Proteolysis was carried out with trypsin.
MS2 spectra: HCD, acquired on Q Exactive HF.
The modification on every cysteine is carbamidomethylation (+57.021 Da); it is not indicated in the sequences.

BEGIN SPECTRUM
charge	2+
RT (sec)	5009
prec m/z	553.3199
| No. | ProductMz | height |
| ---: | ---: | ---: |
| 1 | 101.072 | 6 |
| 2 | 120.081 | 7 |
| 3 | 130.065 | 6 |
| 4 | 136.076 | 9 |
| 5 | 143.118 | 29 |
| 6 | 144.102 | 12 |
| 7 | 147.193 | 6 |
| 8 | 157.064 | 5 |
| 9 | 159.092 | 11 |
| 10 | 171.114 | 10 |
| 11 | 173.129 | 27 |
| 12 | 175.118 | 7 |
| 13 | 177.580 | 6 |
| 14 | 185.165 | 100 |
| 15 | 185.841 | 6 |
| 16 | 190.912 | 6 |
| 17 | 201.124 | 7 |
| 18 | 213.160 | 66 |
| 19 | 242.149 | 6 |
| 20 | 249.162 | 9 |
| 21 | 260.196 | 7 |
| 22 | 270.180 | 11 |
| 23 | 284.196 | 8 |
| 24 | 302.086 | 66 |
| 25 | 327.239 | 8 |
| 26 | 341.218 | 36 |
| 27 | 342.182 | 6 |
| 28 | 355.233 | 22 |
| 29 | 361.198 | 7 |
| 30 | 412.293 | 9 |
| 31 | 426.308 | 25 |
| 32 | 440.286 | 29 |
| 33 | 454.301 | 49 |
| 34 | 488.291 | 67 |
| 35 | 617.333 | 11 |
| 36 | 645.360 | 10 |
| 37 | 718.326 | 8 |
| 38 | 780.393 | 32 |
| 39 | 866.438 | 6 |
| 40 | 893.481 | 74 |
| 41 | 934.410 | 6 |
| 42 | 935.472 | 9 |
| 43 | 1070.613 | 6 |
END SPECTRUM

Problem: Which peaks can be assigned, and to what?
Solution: y2 = 260.196 | y4 = 488.291 | y5 = 617.333 | y6 = 780.393 | y7 = 893.481 | b2 = 213.160 | a2 = 185.165 | int. PML = 342.182 | immonium Y = 136.076

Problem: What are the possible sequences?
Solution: IVIYEPMLK (prob. 99%)

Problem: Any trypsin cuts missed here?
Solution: No site was missed.